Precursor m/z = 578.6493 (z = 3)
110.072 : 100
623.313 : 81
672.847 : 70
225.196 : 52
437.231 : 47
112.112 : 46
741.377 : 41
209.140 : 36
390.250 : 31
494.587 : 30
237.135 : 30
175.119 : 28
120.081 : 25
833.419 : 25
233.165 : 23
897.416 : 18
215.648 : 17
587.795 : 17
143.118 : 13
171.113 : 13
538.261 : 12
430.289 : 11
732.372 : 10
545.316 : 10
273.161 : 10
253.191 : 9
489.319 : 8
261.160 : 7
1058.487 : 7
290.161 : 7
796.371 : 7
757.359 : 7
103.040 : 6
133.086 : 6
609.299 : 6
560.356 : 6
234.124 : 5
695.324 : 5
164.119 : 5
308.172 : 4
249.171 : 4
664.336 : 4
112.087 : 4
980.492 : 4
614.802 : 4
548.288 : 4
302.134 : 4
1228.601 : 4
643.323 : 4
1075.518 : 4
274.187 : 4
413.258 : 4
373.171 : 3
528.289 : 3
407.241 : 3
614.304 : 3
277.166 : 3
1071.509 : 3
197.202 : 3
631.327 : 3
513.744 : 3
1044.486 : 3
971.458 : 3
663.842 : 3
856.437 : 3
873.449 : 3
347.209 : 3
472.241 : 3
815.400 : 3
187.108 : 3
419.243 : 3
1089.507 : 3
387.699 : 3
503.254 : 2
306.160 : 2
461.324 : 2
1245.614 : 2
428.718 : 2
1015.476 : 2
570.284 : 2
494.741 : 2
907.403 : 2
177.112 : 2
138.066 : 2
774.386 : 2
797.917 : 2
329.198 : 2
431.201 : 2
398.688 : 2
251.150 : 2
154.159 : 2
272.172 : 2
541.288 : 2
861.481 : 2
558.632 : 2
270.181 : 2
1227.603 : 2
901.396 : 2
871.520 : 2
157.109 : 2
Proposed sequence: (+26)-LLHVAVSDVNDDVRR [85%]
Modifications: an acetaldehyde adduct on the N-terminus | Precursor error: +2.3 ppm | Matched intensity: 78% | Bonds covered: 12 of 14 | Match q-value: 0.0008 | Neutral mass: 1732.926 Da | Residues whose order the peaks leave open: N10-D11, V13-R14
Labelled peaks:
110.072: immonium H
112.087: immonium R-17
112.112: a1
143.118: int. VA-28
157.109: y1-18
171.113: int. VA
175.119: y1
187.108: int. VS
209.140: int. HV-28
215.648: y3^2+
225.196: a2
237.135: int. HV
251.150: int. LH
253.191: b2
270.181: int. VAV
273.161: y4^2+
302.134: int. VSD
308.172: int. HVA
373.171: int. AVSD
387.699: y6^2+
390.250: b3
407.241: int. HVAV
413.258: y3-17
428.718: y7-17^2+
430.289: y3
437.231: y7^2+
461.324: a4
489.319: b4
494.587: y13^3+
494.741: y8^2+
528.289: y4-17
538.261: y9^2+
545.316: y4
560.356: b5
587.795: y10^2+
614.304: y11-18^2+
614.802: y11-17^2+
623.313: y11^2+
663.842: y12-18^2+
664.336: y12-17^2+
672.847: y12^2+
732.372: y13-18^2+
741.377: y13^2+
757.359: y6-17
774.386: y6
797.917: y14^2+
861.481: b8
873.449: y7
971.458: y8-17
1058.487: y9-17
1075.518: y9
1227.603: y11-18
1228.601: y11-17
1245.614: y11

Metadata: Species: Homo sapiens. Recorded for this sample: strain: HCT116; material: cells; genotype: PSMD6-EGFP-3xFLAG knock-in (homozygous); treatment: formaldehyde cross-linking 0.2%; extract: anti-FLAG pull-down, FLAG peptide elution. The sample was digested using trypsin. The fragmentation method was HCD, and the measurements were made on Q Exactive.